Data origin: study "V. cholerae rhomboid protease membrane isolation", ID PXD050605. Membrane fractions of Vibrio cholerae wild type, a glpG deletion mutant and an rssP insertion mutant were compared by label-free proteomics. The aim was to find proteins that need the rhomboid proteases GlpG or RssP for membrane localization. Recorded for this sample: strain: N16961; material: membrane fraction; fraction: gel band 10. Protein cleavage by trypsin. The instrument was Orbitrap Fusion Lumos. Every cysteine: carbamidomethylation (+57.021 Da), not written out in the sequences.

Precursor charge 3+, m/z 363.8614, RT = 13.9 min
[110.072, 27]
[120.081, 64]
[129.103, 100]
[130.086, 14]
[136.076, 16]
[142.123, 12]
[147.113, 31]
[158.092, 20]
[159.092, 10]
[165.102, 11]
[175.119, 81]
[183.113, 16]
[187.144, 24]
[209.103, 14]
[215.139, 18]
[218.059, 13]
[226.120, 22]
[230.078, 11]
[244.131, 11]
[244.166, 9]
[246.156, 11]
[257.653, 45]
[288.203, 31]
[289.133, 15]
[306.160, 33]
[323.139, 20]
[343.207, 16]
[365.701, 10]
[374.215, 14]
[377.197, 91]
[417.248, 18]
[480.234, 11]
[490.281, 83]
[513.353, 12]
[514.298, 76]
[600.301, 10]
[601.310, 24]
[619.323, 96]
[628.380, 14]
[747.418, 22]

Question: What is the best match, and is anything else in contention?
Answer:
1) LNDKEIAMR | confident, 99%

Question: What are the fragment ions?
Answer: 158.092: y1-NH3 | 175.119: y1 | 230.078: internal ND | 244.131: internal DK | 289.133: y2-NH3 | 306.160: y2 | 365.701: y6-NH3²⁺ | 374.215: y6²⁺ | 377.197: y3 | 480.234: y8-NH3²⁺ | 490.281: y4 | 600.301: b5 | 601.310: y5-H2O | 619.323: y5 | 747.418: y6

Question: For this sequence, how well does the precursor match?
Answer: Compared with the calculated m/z (363.8622), the error amounts to -2.3 ppm.

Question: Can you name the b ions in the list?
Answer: b5.

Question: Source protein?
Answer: Fatty acid oxidation complex subunit alpha (fadJ, Q9KT58), residues 614 to 622.

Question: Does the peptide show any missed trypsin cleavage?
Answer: missed=1; after K4.